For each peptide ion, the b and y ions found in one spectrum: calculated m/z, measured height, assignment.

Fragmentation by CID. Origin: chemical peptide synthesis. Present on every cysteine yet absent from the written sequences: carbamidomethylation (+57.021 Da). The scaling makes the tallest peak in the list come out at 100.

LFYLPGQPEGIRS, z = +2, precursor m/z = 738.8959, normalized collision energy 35
940.485  100 y9
424.223  31 b3
658.352  22 y6
537.307  14 b4
686.375  14 b12^2+
819.440  12 b7
470.746  9 y9^2+
527.288  8 y10^2+
1053.569  8 y10
261.160  6 b2
608.820  6 y11^2+
1216.632  6 y11
634.360  5 b5
843.432  4 y8
1215.641  3 b11
262.151  2 y2
432.257  2 y4
682.354  2 y12^2+
691.381  2 b6
786.410  2 y7
375.235  1 y3

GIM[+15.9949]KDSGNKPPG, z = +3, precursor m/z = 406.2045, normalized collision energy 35
523.750  100 y10^2+
450.233  7 y9^2+
171.113  5 b2
270.145  2 y3
512.283  2 y5
522.761  2 b10^2+
328.672  1 y7^2+
353.165  1 b7^2+

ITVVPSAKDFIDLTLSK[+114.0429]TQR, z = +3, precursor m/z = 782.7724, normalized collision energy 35
967.521  100 y16^2+
733.395  29 y5
1066.589  16 y18^2+
846.479  15 y6
646.363  13 y4
947.527  11 y7
1017.055  10 y17^2+
750.919  8 b14^2+
404.225  7 y3
700.395  7 b13^2+
413.276  6 b4
643.853  6 b12^2+
1060.611  6 y8
718.399  4 y11^2+
839.960  4 y13^2+
875.478  4 y14^2+
1086.599  4 b19^2+
303.178  3 y2
314.207  3 b3
423.743  3 y6^2+
474.267  3 y7^2+
530.809  3 y8^2+
668.398  3 b7
807.461  3 b15^2+
918.994  3 y15^2+
1058.588  3 b10
1117.113  3 y19^2+
1171.672  3 b11
1175.638  3 y9
1286.699  3 b12
529.798  2 b10^2+
588.323  2 y9^2+
644.865  2 y10^2+
850.977  2 b16^2+
911.520  2 b9
972.046  2 b17^2+
1022.570  2 b18^2+
1288.722  2 y10
1399.783  2 b13
367.201  1 y5^2+
456.263  1 b9^2+
510.329  1 b5
586.340  1 b11^2+
597.361  1 b6
796.493  1 b8

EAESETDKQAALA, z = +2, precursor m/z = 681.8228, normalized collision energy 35
637.299  100 b12^2+
580.757  44 b11^2+
1160.507  21 b11
601.367  9 y6
1089.469  4 b10
545.238  3 b10^2+
546.204  3 b5
817.441  3 y8
203.139  2 y2
647.252  2 b6
762.279  2 b7
1018.432  2 b9
1033.516  2 y10
617.302  1 y12^2+
716.394  1 y7
890.374  1 b8
946.484  1 y9

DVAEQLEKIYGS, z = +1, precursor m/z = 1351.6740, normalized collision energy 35
1026.547  100 b9
1189.610  51 b10
785.368  21 b7
1246.631  15 b11
656.325  11 b6
913.463  9 b8
1236.647  7 y11
567.314  6 y5
696.356  4 y6
543.241  2 b5
809.440  2 y7
937.499  2 y8
1066.542  2 y9
1137.579  2 y10

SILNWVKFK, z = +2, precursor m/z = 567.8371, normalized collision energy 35
467.779  100 y7^2+
934.551  61 y7
821.467  54 y6
707.424  32 y5
521.345  25 y4
201.123  20 b2
294.181  19 y2
422.276  17 y3
988.561  11 b8
524.321  8 y8^2+
614.330  8 b5
314.207  6 b3
411.237  6 y6^2+
713.398  6 b6
428.250  4 b4
841.493  2 b7

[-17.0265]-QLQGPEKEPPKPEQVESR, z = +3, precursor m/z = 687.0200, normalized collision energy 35
844.416  100 y7
583.812  99 y10^2+
893.436  71 b8
853.939  26 y15^2+
422.712  21 y7^2+
262.151  17 y2
899.455  16 b16^2+
618.321  15 y5
825.428  15 y14^2+
353.182  13 b3
486.759  10 y8^2+
712.381  9 y12^2+
747.363  9 y6
1215.637  9 b11
990.489  8 b9
410.203  6 b4
490.262  6 y4
535.285  6 y9^2+
636.299  5 b6
656.848  4 b12^2+
776.902  4 y13^2+
972.511  4 y8
1069.564  4 y9
1166.616  4 y10
495.748  3 b9^2+
648.333  3 y11^2+
764.394  3 b7
391.194  2 y3
608.322  2 b11^2+
225.123  1 b2
507.256  1 b5
721.370  1 b13^2+
974.510  1 y17^2+

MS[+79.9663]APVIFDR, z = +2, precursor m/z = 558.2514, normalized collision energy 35
746.420  100 y6
437.214  82 y3
550.298  82 y4
817.457  23 y7
290.146  22 y2
370.083  20 b3
373.713  19 y6^2+
175.119  15 y1
299.046  15 b2
492.731  15 y8^2+
984.455  10 y8
649.367  8 y5
679.288  8 b6
409.232  7 y7^2+
467.136  6 b4
826.357  5 b7
941.384  5 b8
566.204  3 b5

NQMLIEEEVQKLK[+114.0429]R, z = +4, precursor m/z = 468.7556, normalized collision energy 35
572.328  100 y8^2+
636.849  78 y9^2+
487.233  58 b4
507.806  53 y7^2+
443.285  39 y6^2+
600.317  36 b5
243.109  24 b2
424.902  21 y9^3+
500.291  20 y11^3+
393.751  19 y5^2+
693.391  18 y10^2+
374.149  15 b3
381.888  11 y8^3+
729.360  11 b6
462.596  8 y10^3+
749.933  8 y11^2+
586.657  6 y13^3+
566.635  4 b13^3+
329.722  3 y4^2+
338.873  3 y7^3+
815.453  3 y12^2+
209.132  2 y2^2+
858.403  2 b7
885.563  2 y6
987.445  2 b8
175.119  1 y1
295.859  1 y6^3+
417.257  1 y2
786.494  1 y5

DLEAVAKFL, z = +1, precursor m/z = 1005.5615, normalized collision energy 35
874.467  100 b8
358.161  16 b3
599.304  15 b6
890.535  14 y8
407.265  10 y3
727.398  8 b7
648.408  7 y6

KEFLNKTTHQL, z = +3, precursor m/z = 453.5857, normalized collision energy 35
615.828  100 y10^2+
551.306  63 y9^2+
550.298  54 b9^2+
614.328  34 b10^2+
599.315  33 y5
498.267  16 y4
260.160  11 y2
300.161  11 y5^2+
760.435  10 b6
364.208  9 y6^2+
518.297  7 b4
397.219  6 y3
421.230  6 y7^2+
431.245  6 b7^2+
477.772  5 y8^2+
481.769  4 b8^2+
632.340  4 b5
258.145  2 b2
727.410  2 y6
841.453  2 y7
380.721  1 b6^2+
954.537  1 y8

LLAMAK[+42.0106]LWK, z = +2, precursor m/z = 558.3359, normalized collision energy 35
889.496  100 y7
227.175  27 b2
969.559  26 b8
687.419  24 y5
818.459  21 y6
333.192  17 y2
783.480  16 b7
298.213  15 b3
616.382  15 y4
445.252  12 y7^2+
500.290  8 b5
670.396  8 b6
429.253  7 b4
446.276  7 y3
409.733  3 y6^2+
485.283  3 b8^2+
1002.581  3 y8

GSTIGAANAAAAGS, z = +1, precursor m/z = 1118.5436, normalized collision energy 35
956.480  100 b12
885.442  53 b11
1013.501  51 b13
814.405  33 b10
760.358  24 y10
743.368  20 b9
561.263  9 y7
873.442  7 y11
974.490  7 y12
632.300  6 y8
558.288  4 b7
672.331  4 b8
703.337  3 y9

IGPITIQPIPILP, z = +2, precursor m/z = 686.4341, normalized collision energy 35
933.577  100 b9
1143.714  100 b11
1256.798  88 b12
649.428  63 y6
723.440  54 b7
439.292  52 y4
595.381  38 b6
777.487  37 y7
1258.777  27 y12
229.155  23 y2
1030.630  21 b10
381.250  12 b4
342.239  10 y3
991.619  10 y9
552.376  8 y5
820.493  8 b8
482.297  6 b5
890.571  2 y8